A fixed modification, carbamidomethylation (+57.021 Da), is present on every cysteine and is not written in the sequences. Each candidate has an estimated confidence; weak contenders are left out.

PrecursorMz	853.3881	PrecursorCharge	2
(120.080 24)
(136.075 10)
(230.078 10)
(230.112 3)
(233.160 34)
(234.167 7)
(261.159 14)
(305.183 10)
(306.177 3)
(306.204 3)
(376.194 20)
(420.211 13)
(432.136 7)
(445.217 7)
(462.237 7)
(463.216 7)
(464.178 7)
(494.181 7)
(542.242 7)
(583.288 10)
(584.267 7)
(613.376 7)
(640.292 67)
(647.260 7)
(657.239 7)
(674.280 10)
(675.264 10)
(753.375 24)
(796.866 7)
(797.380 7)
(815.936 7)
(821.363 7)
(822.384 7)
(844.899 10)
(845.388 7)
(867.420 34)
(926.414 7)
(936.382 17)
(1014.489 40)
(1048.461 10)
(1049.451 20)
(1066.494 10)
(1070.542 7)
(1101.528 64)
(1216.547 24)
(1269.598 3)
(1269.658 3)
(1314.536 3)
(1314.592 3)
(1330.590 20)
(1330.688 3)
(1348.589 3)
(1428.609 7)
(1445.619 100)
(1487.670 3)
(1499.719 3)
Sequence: IFDNDSFNIGYDSAK (prob. 99%)
Elemental formula: C76H108N18O27
Calculated mass: 1704.7631 Da
Explained intensity: 70%
Bond coverage: 10 of 14
Residues the ladder does not order: I1-F2, G10-Y11, S13-K15
Fragment matches: F immonium 120.080; Y immonium 136.075; internal-DN 230.078; b(2) 261.159; y(3) 305.183; y(4) 420.211; internal-DNDS 432.136; internal-SFNI 462.237; internal-NDSF 464.178; y(6) 640.292; b(6)-18 674.280; b(6)-17 675.264; y(7) 753.375; y(8) 867.420; b(8)-17 936.382; y(9) 1014.489; b(9)-18 1048.461; b(9)-17 1049.451; b(9) 1066.494; y(10) 1101.528; y(11) 1216.547; y(12) 1330.590; y(13) 1445.619

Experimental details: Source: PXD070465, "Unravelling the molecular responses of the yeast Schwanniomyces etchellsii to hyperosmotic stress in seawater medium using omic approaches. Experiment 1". Sample details: organism: Schwanniomyces etchellsii; strain: CECT 11406; material: yeast cells. Protease used: trypsin. Note that the instrument was TripleTOF 6600+.